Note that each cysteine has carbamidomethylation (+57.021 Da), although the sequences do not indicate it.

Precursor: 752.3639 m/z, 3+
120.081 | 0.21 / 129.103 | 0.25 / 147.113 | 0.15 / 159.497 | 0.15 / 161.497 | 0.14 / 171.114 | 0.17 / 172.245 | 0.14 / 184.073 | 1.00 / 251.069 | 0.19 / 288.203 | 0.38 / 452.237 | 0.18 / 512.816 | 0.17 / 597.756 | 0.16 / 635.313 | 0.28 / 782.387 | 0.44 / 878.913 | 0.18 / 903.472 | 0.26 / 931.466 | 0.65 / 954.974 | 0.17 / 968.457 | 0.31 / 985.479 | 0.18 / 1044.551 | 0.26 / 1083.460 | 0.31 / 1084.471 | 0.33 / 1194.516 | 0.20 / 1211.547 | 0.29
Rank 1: CSVIRDSLLQDGEFTMDLR (0.90)
Elemental formula: C94H155N27O33S2
Monoisotopic mass: 2254.0722 Da
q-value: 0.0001
Protein's organism: Mus musculus
Precursor neutral mass: 2254.070 Da
Peaks accounted for: imm(F) (120.081); y2 (288.203); y10-NH3^2 (597.756); y5 (635.313); y6 (782.387); a8 (903.472); b8 (931.466); y16^2 (954.974); y8 (968.457); b9 (1044.551); y9 (1083.460); y9+i (1084.471); y10-NH3 (1194.516); y10 (1211.547)

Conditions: Species in the dataset: Homo sapiens and Mus musculus. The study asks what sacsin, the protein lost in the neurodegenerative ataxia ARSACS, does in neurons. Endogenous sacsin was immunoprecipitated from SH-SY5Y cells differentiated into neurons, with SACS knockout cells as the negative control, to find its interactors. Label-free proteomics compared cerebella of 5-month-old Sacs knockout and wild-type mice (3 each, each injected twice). Sample details: strain: C57BL/6; material: cerebellum; genotype: Sacs knockout; extract: whole tissue lysate (8 M urea); method: Orbitrap Exploris 480. Peptides were generated by digestion with trypsin. Fragmentation by HCD.